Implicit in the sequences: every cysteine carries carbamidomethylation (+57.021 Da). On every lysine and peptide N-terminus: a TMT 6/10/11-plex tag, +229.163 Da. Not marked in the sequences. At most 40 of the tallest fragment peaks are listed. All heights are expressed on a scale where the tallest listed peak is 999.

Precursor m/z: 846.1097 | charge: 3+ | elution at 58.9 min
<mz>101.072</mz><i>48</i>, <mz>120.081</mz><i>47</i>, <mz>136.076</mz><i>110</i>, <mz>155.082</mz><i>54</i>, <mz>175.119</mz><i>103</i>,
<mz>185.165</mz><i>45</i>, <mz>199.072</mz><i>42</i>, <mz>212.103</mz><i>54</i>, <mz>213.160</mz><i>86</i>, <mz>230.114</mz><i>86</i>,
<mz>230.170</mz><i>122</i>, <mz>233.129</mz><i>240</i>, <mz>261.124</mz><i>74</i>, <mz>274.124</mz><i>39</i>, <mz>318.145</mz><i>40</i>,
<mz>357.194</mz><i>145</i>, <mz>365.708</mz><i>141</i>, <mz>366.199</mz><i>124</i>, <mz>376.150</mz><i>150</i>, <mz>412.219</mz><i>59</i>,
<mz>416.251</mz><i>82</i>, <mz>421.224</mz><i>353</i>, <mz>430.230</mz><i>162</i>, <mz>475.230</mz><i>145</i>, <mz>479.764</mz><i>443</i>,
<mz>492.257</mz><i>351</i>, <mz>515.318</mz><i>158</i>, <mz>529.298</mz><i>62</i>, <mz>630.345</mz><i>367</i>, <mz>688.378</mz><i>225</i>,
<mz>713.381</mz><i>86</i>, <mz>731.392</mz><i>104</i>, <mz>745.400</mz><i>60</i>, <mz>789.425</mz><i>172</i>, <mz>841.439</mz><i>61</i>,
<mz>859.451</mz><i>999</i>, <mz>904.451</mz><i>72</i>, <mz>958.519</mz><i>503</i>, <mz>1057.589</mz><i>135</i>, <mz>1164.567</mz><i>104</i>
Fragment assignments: 175.119 = y1 +R | 492.257 = y4 +PGY | 688.378 = y6 +PV | 789.425 = y7 +T | 904.451 = y8 +D | 1164.567 = y10 +PY | 416.251 = b1 +W | 515.318 = b2 +V | 630.345 = b3 +D | 731.392 = b4 +T | 859.451 = b5 +Q | 958.519 = b6 +V | 1057.589 = b7 +V | 475.230 = y4-NH3 | 713.381 = b4-H2O | 841.439 = b5-H2O | 155.082 = PG internal | 185.165 = VL-CO internal | 212.103 = TQ-H2O internal | 213.160 = VL internal | 230.114 = TQ internal | 233.129 = PY-CO internal | 261.124 = PY internal | 318.145 = PGY internal | 376.150 = PYD internal | 101.072 = Q immonium | 136.076 = Y immonium | 230.170 = tag ion
Ranked matches:
- WVDTQVVLAMPYDTPVPGYR - 0.99
Mods: only the fixed ones
Elemental formula: C115[13C]4H179N26[15N]O32S
Monoisotopic mass: 2535.3035 Da
Mass error: +1.5 ppm
Intensity explained: 74%
Cleavages seen: 13 of 19
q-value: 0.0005
Observed mass: 2535.307 Da

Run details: Species of origin: Mus musculus. Sample conditions: strain: C57BL/6 background; material: tibialis anterior muscle; health: mixed: healthy and Duchenne muscular dystrophy models; time: 80 weeks of age; multiplexed genotypes: wild type, mdx, mdx52 (3 mice each); fraction: IEF fraction 24. Protease for the digest: trypsin. Acquisition: HCD on Q Exactive.